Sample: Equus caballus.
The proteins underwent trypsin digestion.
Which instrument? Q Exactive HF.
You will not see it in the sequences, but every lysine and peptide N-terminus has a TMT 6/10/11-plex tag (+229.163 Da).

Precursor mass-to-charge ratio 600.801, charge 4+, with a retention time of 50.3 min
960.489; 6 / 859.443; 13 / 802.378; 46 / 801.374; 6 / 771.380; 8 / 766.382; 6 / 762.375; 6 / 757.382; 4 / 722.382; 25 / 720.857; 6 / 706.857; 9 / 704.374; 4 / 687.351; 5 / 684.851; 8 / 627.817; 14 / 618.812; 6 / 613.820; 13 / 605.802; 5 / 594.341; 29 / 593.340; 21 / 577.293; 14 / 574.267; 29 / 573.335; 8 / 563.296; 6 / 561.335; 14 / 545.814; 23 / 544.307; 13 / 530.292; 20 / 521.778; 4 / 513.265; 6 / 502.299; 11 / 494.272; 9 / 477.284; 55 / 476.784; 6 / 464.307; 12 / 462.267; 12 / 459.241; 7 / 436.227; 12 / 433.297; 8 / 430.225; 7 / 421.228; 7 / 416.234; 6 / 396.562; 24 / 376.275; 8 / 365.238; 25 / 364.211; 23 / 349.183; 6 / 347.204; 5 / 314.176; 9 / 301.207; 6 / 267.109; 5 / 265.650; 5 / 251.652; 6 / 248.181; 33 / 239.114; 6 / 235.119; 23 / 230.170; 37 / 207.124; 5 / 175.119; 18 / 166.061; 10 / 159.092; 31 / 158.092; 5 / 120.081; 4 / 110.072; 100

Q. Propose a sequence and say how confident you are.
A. GDRSPEPGQTWTHEVFTAR - 99%

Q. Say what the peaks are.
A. y1 175.119; y3 347.204; y4 494.272; y5 593.340; y6 722.382; y7 859.443; y7++ 430.225; y8 960.489; b6++ 436.227; b8++ 513.265; b9++ 577.293; b10++ 627.817; b11++ 720.857; b12++ 771.380; y1-NH3 158.092; y6-H2O 704.374; b4-H2O++ 314.176; b10-H2O++ 618.812; b12-H2O++ 762.375; immonium H 110.072; immonium F 120.081; immonium W 159.092; cleaved tag 230.170

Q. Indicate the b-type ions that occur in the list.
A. b6, b8, b9, b10, b11 and b12.

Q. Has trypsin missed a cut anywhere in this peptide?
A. 1, after R3.

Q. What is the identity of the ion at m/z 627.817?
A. m/z 627.817 is labelled b10++, which refers to the first 10 residues (GDRSPEPGQT), charge 2+.

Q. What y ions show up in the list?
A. y1, y3, y4, y5, y6, y7 and y8.